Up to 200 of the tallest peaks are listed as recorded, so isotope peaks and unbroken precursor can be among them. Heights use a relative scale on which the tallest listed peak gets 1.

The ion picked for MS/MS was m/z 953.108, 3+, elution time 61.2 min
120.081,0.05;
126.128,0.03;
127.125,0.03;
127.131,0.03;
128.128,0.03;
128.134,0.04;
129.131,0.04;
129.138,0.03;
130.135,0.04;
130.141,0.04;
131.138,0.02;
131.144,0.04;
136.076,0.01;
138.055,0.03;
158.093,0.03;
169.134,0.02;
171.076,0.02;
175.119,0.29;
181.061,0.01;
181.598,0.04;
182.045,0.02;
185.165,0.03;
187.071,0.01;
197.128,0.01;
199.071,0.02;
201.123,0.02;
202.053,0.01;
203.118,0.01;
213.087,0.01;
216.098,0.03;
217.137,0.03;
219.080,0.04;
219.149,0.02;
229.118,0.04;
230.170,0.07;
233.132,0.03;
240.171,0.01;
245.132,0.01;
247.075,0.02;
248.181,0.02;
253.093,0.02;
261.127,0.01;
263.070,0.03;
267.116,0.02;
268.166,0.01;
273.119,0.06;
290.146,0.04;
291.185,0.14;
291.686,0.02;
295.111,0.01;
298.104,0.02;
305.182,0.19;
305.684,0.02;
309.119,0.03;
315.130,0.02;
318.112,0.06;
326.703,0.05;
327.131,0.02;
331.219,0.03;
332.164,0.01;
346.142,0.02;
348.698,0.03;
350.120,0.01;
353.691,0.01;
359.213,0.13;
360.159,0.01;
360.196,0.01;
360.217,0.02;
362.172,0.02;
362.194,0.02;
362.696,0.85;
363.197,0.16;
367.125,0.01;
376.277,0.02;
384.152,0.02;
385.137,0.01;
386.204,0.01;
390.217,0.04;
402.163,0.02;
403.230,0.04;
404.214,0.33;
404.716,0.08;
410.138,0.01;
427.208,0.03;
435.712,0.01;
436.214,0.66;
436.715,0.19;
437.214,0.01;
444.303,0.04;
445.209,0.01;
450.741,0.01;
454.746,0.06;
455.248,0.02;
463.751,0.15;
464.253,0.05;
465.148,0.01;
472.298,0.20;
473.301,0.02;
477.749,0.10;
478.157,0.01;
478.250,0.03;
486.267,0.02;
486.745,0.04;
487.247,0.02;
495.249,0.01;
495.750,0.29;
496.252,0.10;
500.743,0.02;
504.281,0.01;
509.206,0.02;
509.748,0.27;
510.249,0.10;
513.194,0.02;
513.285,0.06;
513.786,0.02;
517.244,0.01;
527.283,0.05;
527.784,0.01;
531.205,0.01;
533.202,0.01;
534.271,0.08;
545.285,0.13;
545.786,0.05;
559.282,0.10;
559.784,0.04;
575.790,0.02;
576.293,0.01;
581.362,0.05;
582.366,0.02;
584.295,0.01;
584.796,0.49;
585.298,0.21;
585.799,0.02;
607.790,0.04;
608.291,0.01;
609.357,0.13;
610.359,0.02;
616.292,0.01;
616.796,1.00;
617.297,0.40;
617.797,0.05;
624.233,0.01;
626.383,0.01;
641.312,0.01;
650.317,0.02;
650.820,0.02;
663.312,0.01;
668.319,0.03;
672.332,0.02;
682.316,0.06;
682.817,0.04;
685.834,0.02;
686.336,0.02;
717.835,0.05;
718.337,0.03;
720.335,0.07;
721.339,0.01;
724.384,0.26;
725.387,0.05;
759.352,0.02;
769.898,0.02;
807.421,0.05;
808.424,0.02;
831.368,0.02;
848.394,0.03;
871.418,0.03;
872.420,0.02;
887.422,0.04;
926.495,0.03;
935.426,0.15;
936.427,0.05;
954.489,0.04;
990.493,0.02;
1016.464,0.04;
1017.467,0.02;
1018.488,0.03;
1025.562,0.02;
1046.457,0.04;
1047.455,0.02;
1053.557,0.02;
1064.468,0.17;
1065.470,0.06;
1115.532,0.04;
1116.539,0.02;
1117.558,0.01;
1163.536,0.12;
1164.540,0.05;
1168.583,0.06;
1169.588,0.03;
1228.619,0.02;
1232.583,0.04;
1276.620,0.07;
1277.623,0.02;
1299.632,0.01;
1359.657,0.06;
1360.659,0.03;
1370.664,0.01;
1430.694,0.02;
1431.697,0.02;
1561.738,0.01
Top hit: [TMT6plex]-ELHDM[Oxidation]FVDMAM[Oxidation]LVESQGEMIDR, probability 0.99
Modifications: a TMT 6/10/11-plex tag on the N-terminus, oxidation on M5 and oxidation on M11 | Intensity explained: 70% | Bonds covered: 21 of 21 | Source protein: Syntaxin-1B (Stx1b, P61265) | Protein's organism: Rattus norvegicus | Neutral mass: 2856.302 Da | Residues whose order the peaks leave open: none
Annotated peaks: 616.796 [b8++], 362.696 [b4++], 436.214 [b5++], 617.297 [b8++ M+1], 175.119 [y1+], 509.748 [b6++], 724.384 [b4+], 472.298 [b2+], 436.715 [b5++ M+1], 305.182 [b3++], 1064.468 [y9+], 363.197 [b4++ M+1], 935.426 [y8+], 609.357 [b3+], 359.213 [b1+], 1163.536 [y10+], 510.249 [b6++ M+1], 559.282 [b7++], 534.271 [y4+], 230.170 [cleaved tag], 720.335 [y6+], 1276.620 [y11+], 1168.583 [b8-CH4SO+], 273.119 [y2-NH3+], 682.316 [b9++], 1359.657 [y12-CH4SO+], 318.112 [internal DMA], 1065.470 [y9+ M+1], 725.387 [b4+ M+1], 120.081 [immonium F], 717.835 [b10++], 1164.540 [y10+ M+1], 581.362 [a3+], 807.421 [b5-CH4SO+], 936.427 [y8+ M+1], 617.797 [b8++ M+2], 130.135 [reporter], 130.141 [reporter], 444.303 [a2+], 607.790 [b8-H2O++], 290.146 [y2+], 682.817 [b9++ M+1], 954.489 [b6-CH4SO+], 131.144 [reporter], 219.080 [internal AM[Oxidation]], 559.784 [b7++ M+1], 1046.457 [y9-H2O+], 229.118 [internal VE], 1232.583 [b8+], 403.230 [y3+], 128.134 [reporter], 129.131 [reporter], 128.128 [reporter], 331.219 [a1+], 127.131 [reporter], 126.128 [reporter], 718.337 [b10++ M+1], 129.138 [reporter], 217.137 [internal MI-CO], 871.418 [b5+], 848.394 [y7+], 233.132 [internal M[Oxidation]L-CO], 263.070 [internal DM[Oxidation]], 1169.588 [b8-CH4SO+ M+1], 127.125 [reporter], 158.093 [y1-NH3+], 1360.659 [y12-CH4SO+ M+1], 216.098 [internal SQ], 427.208 [b5-H2O++], 1018.488 [b6+], 305.684 [b3++ M+1], 131.138 [reporter], 473.301 [b2+ M+1], 315.130 [internal QGE], 1277.623 [y11+ M+1], 253.093 [internal HD], 610.359 [b3+ M+1], 1053.557 [b7-CH4SO+], 402.163 [internal ESQG], 247.075 [internal DM], 1430.694 [y13-CH4SO+], 1431.697 [y13-CH4SO+ M+1], 990.493 [a6+], 831.368 [y7-NH3+], 509.206 [internal DM[Oxidation]FV], 1047.455 [y9-H2O+ M+1], 267.116 [internal M[Oxidation]F-CO], 360.217 [b1+ M+1], 201.123 [internal VE-CO], 500.743 [b6-H2O++], 362.172 [internal FVD], 872.420 [b5+ M+1], 346.142 [internal VDM], 808.424 [b5-CH4SO+ M+1], 582.366 [a3+ M+1], 386.204 [y3-NH3+], 350.120 [internal MAM[Oxidation]], 437.214 [b5++ M+2], 1117.558 [b7+], 410.138 [internal DM[Oxidation]F], 1299.632 [b9-CH4SO+], 353.691 [b4-H2O++], 608.291 [b8-H2O++ M+1], 1561.738 [y14-CH4SO+], 360.196 [internal M[Oxidation]LV], 332.164 [y5++], 465.148 [internal DMAM[Oxidation]], 295.111 [internal M[Oxidation]F], 245.132 [internal MI], 261.127 [internal M[Oxidation]L], 1370.664 [b10-CH4SO+], 663.312 [y5+], 517.244 [y4-NH3+], 360.159 [internal MID], 187.071 [internal GE], 721.339 [y6+ M+1]

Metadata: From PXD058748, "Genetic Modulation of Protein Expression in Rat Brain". The sample analysed here came from Rattus norvegicus. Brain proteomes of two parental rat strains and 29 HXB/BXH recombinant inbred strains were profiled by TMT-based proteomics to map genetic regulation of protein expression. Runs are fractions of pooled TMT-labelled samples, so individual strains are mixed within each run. Conditions of this sample: material: whole brain. The enzyme used for digestion was trypsin. Peptides were fragmented with HCD and the spectra were recorded on Orbitrap Fusion.